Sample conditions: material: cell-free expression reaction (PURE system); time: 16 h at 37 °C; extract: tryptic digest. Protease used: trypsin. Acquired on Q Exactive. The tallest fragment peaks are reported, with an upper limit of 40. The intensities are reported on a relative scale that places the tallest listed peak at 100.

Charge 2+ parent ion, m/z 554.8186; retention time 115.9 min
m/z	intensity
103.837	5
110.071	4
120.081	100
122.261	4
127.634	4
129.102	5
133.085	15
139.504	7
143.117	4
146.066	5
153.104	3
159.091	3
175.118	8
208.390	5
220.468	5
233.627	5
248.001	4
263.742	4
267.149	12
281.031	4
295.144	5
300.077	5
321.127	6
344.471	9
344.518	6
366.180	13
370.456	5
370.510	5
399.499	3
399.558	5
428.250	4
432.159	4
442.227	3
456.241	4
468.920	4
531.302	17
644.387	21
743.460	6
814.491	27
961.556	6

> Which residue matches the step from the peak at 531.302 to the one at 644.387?
Gap of 113.085 observed, consistent with residue mass 113.084 for leucine or isoleucine (L/I).

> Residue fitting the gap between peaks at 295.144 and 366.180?
With a residue mass of 71.037, alanine (A) matches the gap of 71.036.

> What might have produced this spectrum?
{"FFAVLWLGR": 0.99}

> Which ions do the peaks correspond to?
120.081 [immonium F], 159.091 [immonium W], 175.118 [y1+], 267.149 [a2+], 295.144 [b2+], 366.180 [b3+], 531.302 [y4+], 644.387 [y5+], 743.460 [y6+], 814.491 [y7+], 961.556 [y8+]

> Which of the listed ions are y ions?
y1, y4, y5, y6, y7 and y8.